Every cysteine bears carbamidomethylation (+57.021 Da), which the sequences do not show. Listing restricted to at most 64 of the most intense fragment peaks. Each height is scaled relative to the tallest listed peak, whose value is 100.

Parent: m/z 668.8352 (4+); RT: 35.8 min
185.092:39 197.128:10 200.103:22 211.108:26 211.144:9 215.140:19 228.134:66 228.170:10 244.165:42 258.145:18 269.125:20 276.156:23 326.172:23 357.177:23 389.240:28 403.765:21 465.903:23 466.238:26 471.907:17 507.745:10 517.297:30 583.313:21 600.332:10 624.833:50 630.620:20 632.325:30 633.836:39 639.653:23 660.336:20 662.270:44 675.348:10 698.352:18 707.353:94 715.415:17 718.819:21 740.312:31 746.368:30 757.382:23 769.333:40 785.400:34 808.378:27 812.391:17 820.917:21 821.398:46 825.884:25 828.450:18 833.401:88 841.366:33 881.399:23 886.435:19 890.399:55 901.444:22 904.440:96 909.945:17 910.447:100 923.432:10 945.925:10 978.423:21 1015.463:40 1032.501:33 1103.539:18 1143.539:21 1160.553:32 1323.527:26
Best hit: KVKPGNPLDTDTM[Oxidation]VGAQASNDQLEK, probability 99%
PTMs: oxidation on M13
Calculated mass: 2671.3123 Da
Share of listed intensity explained: 52%
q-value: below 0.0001
Species: Myxococcus xanthus
Fragment annotation:
185.092 39 none
197.128 10 none
200.103 22 int(AQ)
211.108 26 none
211.144 9 b2-NH3
215.140 19 none
228.134 66 int(VGA)
228.170 10 b2
244.165 42 none
258.145 18 y2-H2O
269.125 20 int(PGN)
276.156 23 y2
326.172 23 int(PLD)
357.177 23 int(DQL)
389.240 28 y3
403.765 21 none
465.903 23 none
466.238 26 none
471.907 17 b13³⁺
507.745 10 y9-H2O²⁺
517.297 30 y4
583.313 21 b11²⁺
600.332 10 none
624.833 50 b12-H2O²⁺
630.620 20 none
632.325 30 y5
633.836 39 b12²⁺
639.653 23 none
660.336 20 none
662.270 44 none
675.348 10 none
698.352 18 b13-H2O²⁺
707.353 94 b13²⁺
715.415 17 none
718.819 21 none
740.312 31 none
746.368 30 y6
757.382 23 none
769.333 40 none
785.400 34 b15²⁺
808.378 27 none
812.391 17 none
820.917 21 b16²⁺
821.398 46 none
825.884 25 none
828.450 18 none
833.401 88 y7
841.366 33 none
881.399 23 none
886.435 19 y8-H2O
890.399 55 none
901.444 22 none
904.440 96 y8
909.945 17 none
910.447 100 none
923.432 10 none
945.925 10 none
978.423 21 none
1015.463 40 y9-NH3
1032.501 33 y9
1103.539 18 y10
1143.539 21 y11-NH3
1160.553 32 y11
1323.527 26 none

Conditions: The sample was obtained from Myxococcus xanthus DK 1622. The study asks how PilY1 and four minor pilins contribute to type IVa pilus extension in Myxococcus xanthus. Label-free proteomics was used on whole-cell extracts of cells grown on CTT agar and on pull-downs of tagged PilY1.3 or PilW3 against tagged GFP controls, to find interaction partners within the pilus machine. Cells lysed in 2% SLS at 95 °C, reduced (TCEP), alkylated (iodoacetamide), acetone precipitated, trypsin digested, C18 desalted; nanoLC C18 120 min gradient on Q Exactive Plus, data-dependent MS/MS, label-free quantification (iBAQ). Cleaved with trypsin.